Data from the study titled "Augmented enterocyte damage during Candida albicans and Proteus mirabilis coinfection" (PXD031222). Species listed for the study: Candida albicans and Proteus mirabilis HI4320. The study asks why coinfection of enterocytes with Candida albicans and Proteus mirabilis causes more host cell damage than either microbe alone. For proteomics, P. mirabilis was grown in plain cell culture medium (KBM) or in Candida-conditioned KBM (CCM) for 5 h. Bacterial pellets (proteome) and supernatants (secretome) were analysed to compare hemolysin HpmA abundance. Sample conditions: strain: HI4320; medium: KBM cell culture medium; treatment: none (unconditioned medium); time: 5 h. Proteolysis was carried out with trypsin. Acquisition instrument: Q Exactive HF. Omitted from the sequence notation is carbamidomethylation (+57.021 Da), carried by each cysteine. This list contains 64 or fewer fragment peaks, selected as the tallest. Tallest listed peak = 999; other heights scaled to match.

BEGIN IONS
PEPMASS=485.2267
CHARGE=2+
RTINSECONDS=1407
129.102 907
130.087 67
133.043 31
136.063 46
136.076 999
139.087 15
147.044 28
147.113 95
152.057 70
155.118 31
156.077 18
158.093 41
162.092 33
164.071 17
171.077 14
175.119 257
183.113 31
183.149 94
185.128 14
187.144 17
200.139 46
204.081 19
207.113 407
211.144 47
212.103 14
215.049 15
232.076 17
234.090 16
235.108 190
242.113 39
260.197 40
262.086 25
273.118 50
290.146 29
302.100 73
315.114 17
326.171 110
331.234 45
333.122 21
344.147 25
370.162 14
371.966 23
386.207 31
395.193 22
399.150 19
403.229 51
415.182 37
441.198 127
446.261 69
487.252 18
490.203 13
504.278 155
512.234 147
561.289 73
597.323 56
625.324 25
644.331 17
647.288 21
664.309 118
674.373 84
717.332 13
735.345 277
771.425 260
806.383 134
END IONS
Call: YAACTLDR (prob. 99%)
Calculated mass: 968.4386 Da; Precursor error: +0.3 ppm; Taxon: Proteus mirabilis; Neutral mass: 968.439 Da; Order taken from the database: none
Peak annotations: y1 +R at 175.119; y2 +D at 290.146; y3 +L at 403.229; y4 +T at 504.278; y5 +C at 664.309; y6 +A at 735.345; y7 +A at 806.383; b2 +YA at 235.108; y1-NH3 at 158.093; y2-NH3 at 273.118; y3-NH3 at 386.207; y4-NH3 at 487.252; y5-NH3 at 647.288; y6-H2O at 717.332; a2 at 207.113; int. AC-CO at 204.081; int. AC at 232.076; int. CT-CO at 234.090; int. CT at 262.086; int. ACT-H2O at 315.114; int. ACT at 333.122; imm C(cam) at 133.043; imm Y at 136.076
Further peaks fit a co-eluting peptide: AKPLDDALK, charge 2, m/z 485.78; its peaks: y1 at 147.113; b2 at 200.139; y2 at 260.197; y3 at 331.234; y4 at 446.261; y5 at 561.289; y6 at 674.373; y7 at 771.425